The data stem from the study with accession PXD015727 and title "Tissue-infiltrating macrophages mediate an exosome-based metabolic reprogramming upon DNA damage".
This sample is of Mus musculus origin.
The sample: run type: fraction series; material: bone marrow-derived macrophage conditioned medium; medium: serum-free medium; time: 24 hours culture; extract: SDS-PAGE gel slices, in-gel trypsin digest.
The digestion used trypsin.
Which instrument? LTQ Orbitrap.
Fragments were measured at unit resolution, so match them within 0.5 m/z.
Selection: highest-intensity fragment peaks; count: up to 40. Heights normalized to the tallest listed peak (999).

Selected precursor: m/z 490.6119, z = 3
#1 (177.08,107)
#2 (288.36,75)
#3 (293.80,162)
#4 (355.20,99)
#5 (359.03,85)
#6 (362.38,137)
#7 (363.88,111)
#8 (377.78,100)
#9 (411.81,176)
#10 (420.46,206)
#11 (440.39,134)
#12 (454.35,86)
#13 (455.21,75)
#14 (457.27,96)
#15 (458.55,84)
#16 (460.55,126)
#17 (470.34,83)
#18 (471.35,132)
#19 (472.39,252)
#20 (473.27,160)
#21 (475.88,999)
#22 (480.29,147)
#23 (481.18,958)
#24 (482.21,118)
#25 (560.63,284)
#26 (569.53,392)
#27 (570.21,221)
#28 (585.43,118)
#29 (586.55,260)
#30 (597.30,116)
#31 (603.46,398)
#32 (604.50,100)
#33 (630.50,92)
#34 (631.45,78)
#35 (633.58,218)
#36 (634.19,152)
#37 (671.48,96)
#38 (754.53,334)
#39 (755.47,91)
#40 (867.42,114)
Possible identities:
1. [+57.0215]-FKEEYIQLSKK | 85%
2. none of these | 15%
PTMs: carbamidomethylation on the N-terminus | Theoretical neutral mass: 1468.7926 Da | Mass error: +14.5 ppm | Protein match: Plasminogen activator inhibitor 2, macrophage (Serpinb2, P12388) | Residues: 137-147
Ion assignments: 177.08 -> a1+, 359.03 -> y6++, 362.38 -> y3+, 377.78 -> b5++, 440.39 -> y7++, 569.53 -> y9++, 603.46 -> y5+, 604.50 -> y5+ 13C, 633.58 -> y10++, 754.53 -> b5+, 755.47 -> b5+ 13C, 867.42 -> b6+